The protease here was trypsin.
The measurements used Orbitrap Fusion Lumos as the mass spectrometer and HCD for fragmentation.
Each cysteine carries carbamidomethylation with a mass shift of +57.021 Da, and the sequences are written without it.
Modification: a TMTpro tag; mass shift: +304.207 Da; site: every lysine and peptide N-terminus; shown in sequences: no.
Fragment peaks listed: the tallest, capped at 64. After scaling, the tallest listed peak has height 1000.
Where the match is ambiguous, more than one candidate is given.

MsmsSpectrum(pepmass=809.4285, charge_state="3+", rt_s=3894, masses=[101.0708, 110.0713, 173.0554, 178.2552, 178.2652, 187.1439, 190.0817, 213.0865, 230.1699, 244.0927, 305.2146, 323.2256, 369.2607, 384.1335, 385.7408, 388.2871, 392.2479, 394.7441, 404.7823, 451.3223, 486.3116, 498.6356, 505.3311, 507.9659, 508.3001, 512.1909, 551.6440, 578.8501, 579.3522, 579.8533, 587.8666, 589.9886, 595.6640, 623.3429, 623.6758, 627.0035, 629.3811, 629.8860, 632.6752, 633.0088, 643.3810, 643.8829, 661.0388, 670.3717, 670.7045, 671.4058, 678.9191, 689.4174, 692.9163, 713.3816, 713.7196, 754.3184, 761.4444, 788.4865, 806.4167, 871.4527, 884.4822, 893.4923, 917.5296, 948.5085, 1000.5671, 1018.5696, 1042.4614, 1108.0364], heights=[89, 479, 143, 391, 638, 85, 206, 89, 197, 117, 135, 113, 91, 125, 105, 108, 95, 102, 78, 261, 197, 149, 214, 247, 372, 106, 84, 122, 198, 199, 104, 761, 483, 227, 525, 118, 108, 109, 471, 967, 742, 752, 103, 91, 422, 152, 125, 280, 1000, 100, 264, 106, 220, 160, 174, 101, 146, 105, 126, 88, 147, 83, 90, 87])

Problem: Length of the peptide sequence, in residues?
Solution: Number of residues: 15.

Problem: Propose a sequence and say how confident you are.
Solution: KAYWQVHMDQLEVGN
Confidence: 99%

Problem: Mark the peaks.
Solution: y2 at 190.0817 | y9 at 1042.4614 | b1++ at 369.2607 | b2++ at 404.7823 | b3++ at 486.3116 | b4++ at 579.3522 | b5++ at 643.3810 | b6++ at 692.9163 | b7++ at 761.4444 | b9++ at 884.4822 | b10++ at 948.5085 | y2-NH3 at 173.0554 | int HMD at 384.1335 | int HMDQ at 512.1909 | Q immonium at 101.0708 | H immonium at 110.0713 | whole tag at 305.2146 | b4++ isotope at 579.8533 | b5++ isotope at 643.8829

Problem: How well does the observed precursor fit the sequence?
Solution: With a calculated m/z of 809.4309, the error comes to -3.0 ppm.

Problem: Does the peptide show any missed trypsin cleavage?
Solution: Missed after K1; count 1.

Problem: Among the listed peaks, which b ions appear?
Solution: b1, b2, b3, b4, b5, b6, b7, b9 and b10.